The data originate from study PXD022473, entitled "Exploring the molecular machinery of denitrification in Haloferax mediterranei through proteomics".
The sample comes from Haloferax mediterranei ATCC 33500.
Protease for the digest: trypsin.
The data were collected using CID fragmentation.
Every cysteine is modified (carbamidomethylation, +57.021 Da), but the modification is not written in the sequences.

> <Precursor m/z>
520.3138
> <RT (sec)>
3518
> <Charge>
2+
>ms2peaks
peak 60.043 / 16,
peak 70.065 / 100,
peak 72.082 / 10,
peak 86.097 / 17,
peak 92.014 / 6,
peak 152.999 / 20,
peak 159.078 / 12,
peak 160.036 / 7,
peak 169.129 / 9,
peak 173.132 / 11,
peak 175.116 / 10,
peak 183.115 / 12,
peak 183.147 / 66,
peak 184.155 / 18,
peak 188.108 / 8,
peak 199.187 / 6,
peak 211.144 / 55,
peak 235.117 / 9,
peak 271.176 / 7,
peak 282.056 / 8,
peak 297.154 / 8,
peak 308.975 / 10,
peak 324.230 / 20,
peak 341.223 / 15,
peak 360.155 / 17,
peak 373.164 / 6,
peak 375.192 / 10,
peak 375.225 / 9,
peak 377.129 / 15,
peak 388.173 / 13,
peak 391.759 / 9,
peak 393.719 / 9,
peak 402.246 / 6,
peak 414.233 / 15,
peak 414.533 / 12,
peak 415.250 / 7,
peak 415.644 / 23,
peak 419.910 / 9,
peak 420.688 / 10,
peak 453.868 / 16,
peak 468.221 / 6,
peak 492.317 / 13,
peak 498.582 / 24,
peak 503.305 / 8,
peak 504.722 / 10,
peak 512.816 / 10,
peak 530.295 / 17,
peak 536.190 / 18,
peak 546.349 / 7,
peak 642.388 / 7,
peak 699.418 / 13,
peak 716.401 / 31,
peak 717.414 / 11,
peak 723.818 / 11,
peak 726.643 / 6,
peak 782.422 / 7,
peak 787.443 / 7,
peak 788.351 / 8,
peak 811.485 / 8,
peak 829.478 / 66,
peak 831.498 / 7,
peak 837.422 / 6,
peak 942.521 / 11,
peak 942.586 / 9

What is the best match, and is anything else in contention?
PILSVQNLR
Assignment confidence: high

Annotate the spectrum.
175.116 y(1), 402.246 y(3), 530.295 y(4), 716.401 y(6), 829.478 y(7), 415.250 y(7)(2+), 942.586 y(8), 211.144 b(2), 324.230 b(3), 271.176 y(2)-NH3, 811.485 y(7)-H2O, 492.317 b(5)-H2O, 183.147 a(2), 70.065 imm P, 72.082 imm V, 86.097 imm L/I

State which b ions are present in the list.
b2 and b3.

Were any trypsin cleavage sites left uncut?
No missed cleavages.